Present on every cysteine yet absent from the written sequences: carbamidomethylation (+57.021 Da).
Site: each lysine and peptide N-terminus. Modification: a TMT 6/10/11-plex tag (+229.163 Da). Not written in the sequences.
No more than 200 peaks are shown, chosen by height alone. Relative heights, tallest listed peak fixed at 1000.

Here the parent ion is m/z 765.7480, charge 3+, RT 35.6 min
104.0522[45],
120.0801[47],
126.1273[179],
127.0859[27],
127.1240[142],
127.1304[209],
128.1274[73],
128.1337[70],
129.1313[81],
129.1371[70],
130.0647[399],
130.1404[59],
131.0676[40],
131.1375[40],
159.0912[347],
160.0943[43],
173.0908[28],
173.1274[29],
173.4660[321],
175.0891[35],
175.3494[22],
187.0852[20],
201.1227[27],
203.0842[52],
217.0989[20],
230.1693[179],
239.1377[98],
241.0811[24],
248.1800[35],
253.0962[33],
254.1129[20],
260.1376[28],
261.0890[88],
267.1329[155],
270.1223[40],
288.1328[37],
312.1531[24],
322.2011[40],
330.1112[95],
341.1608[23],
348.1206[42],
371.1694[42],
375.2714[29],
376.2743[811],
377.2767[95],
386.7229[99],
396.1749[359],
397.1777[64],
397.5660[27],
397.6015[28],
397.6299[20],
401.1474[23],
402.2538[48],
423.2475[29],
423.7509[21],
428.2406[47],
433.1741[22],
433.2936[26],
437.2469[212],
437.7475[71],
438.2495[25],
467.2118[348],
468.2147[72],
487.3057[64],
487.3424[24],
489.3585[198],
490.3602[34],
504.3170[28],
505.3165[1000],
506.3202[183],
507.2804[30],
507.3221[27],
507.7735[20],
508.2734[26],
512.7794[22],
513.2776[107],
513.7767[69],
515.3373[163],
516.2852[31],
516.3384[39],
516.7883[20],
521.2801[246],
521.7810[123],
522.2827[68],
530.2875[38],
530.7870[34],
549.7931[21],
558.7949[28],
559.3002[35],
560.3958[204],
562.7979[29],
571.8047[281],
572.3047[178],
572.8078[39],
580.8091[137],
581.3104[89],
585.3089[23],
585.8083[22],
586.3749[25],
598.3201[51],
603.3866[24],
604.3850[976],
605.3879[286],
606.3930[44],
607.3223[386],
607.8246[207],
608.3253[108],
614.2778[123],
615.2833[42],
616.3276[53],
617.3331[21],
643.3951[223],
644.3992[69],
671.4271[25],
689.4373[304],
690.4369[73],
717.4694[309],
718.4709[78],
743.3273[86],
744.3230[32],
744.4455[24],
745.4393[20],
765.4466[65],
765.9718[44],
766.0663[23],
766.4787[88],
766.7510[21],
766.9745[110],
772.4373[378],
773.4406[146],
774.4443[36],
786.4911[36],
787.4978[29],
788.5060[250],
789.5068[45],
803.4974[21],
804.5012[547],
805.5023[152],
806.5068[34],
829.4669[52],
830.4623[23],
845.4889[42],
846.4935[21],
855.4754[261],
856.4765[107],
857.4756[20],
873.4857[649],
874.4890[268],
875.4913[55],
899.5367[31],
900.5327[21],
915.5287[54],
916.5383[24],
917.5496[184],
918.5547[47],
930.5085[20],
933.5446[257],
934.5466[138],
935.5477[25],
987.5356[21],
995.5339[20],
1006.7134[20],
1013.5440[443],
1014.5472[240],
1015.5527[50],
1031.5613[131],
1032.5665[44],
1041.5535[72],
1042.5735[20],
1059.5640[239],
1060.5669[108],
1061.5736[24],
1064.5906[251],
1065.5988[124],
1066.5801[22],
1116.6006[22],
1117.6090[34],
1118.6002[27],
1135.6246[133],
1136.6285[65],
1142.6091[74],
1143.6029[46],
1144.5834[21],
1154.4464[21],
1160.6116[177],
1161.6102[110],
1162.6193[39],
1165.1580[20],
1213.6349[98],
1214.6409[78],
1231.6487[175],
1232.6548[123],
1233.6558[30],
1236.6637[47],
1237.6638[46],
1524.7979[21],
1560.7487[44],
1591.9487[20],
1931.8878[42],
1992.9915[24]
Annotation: y1 376.2743, y2 505.3165, y3 604.3850, y4 717.4694, y5 804.5012, y6 933.5446, y7 1064.5906, y8 1135.6246, y9 1236.6637, b2 402.2538, b3 515.3373, b4 643.3951, b5 772.4373, b6 873.4857, b7 1059.5640, b8 1160.6116, b9 1231.6487, y2-H2O 487.3057, y3-H2O 586.3749, y5-H2O 786.4911, y6-H2O 915.5287, y8-H2O 1117.6090, b6-H2O 855.4754, b7-H2O 1041.5535, b8-H2O 1142.6091, b9-H2O 1213.6349, b12-H2O 1560.7487, a3 487.3424, a5 744.4455, a6 845.4889, int. TA 173.0908, int. SL-CO 173.1274, int. AM-CO 175.0891, int. SL 201.1227, int. AM 203.0842, int. TW-CO 260.1376, int. ME 261.0890, int. TW-H2O 270.1223, int. TW 288.1328, int. MES-H2O 330.1112, int. MES 348.1206, int. TAME 433.1741, Imm-M 104.0522, Imm-W 159.0912, whole tag 230.1693, reporter ion 126.1273, reporter ion 127.1240, reporter ion 127.1304, reporter ion 128.1274, reporter ion 128.1337, reporter ion 129.1313, reporter ion 129.1371, reporter ion 130.1404, reporter ion 131.1375, Imm-W 13C 160.0943, y1 13C 377.2767, y2 13C 506.3202, y2 13C2 507.3221, b3 13C 516.3384, y3 13C 605.3879, y3 13C2 606.3930, b4 13C 644.3992, y4 13C 718.4709, b5 13C 773.4406, b5 13C2 774.4443, y5-H2O 13C 787.4978, y5 13C 805.5023, y5 13C2 806.5068, a6 13C 846.4935, b6-H2O 13C 856.4765, b6-H2O 13C2 857.4756, b6 13C 874.4890, b6 13C2 875.4913, y6-H2O 13C 916.5383, y6 13C 934.5466, y6 13C2 935.5477, b7 13C 1060.5669, b7 13C2 1061.5736, y7 13C 1065.5988, y8 13C 1136.6285, b8-H2O 13C 1143.6029, b8 13C 1161.6102, b8 13C2 1162.6193, b9-H2O 13C 1214.6409, b9 13C 1232.6548, b9 13C2 1233.6558, y9 13C 1237.6638
ID: ATIQETWTAMESLVEK
Posterior probability: 0.99
Theoretical neutral mass: 2294.2234 Da
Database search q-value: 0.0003
Protein: NAD(P)H-dependent D-xylose reductase-like protein (CTHT_0056950, G0SCE7)
Protein's organism: Chaetomium thermophilum
Neutral mass: 2294.222 Da
Stretches of unproven order: A1-T2

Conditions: Sample organism: Thermochaetoides thermophila. Experimental condition: strain: CGMCC 3.17990; material: mycelium; medium: CCM medium; time: 3 days growth; temperature: 30, 50 and 55 °C mixed in one TMT set; fraction: 7. The sample was digested using trypsin. Instrument = Q Exactive Plus; fragmentation = HCD.